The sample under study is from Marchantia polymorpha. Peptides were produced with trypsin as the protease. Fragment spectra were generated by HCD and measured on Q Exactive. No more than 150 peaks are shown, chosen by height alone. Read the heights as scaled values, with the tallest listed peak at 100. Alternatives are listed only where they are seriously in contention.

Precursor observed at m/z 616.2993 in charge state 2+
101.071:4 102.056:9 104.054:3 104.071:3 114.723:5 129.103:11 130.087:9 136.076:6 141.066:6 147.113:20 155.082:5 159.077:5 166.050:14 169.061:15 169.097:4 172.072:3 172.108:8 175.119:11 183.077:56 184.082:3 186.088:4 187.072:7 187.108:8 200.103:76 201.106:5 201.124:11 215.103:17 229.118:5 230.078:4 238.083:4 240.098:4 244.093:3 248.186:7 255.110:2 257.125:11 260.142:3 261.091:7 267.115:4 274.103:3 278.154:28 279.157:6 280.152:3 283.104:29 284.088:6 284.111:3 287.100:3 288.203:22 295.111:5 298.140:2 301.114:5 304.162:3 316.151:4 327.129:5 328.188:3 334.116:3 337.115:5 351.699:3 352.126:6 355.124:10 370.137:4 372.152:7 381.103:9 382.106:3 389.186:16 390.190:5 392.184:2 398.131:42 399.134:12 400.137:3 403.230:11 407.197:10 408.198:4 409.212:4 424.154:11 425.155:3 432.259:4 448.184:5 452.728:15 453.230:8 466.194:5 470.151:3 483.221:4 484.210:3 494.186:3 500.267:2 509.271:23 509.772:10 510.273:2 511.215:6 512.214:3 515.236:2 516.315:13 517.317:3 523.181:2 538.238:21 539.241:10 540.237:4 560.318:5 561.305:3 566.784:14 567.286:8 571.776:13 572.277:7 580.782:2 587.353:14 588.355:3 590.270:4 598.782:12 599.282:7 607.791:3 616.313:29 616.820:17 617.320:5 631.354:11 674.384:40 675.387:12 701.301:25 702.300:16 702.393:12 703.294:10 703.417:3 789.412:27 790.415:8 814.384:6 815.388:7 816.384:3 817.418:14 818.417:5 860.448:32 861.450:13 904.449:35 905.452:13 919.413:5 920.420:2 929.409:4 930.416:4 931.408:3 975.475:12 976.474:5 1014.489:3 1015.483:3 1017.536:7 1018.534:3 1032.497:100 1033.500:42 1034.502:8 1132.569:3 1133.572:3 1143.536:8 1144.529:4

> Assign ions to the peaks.
101.071 (immonium Q), 141.066 (internal SA-H2O), 159.077 (internal SA), 172.108 (a2), 183.077 (b2-NH3), 184.082 (b2-NH3 isotope), 186.088 (internal QG), 187.072 (internal DA), 200.103 (b2), 201.106 (b2 isotope), 201.124 (internal LD-CO), 229.118 (internal LD), 240.098 (b3-NH3), 244.093 (internal GDA), 257.125 (b3), 274.103 (internal ADS), 288.203 (y2), 301.114 (internal QGD), 355.124 (b4-NH3), 372.152 (b4), 403.230 (y3), 516.315 (y4), 517.317 (y4 isotope), 571.776 (y11-H2O 2+), 572.277 (y11-H2O 2+ isotope), 580.782 (y11 2+), 587.353 (y5), 588.355 (y5 isotope), 607.791 (parent-NH3 2+), 674.384 (y6), 675.387 (y6 isotope), 789.412 (y7), 790.415 (y7 isotope), 860.448 (y8), 861.450 (y8 isotope), 975.475 (y9), 976.474 (y9 isotope), 1014.489 (y10-H2O), 1015.483 (y10-H2O isotope), 1032.497 (y10), 1033.500 (y10 isotope), 1034.502 (y10 2nd isotope), 1143.536 (y11-NH3)

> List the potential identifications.
AQGDADSALDRL (confidence 99%)

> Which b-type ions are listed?
b2, b3 and b4.

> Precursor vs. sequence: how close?
Computed m/z 616.2993, giving 0.0 ppm error.

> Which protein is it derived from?
40S ribosomal protein S21 (AXG93_1862s1290, A0A176W9D1), residues 147 to 158 (not unique: other genes encoding it, 1).

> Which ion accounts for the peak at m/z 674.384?
At m/z 674.384: y6, corresponding to the last 6 residues (SALDRL), charge 1+.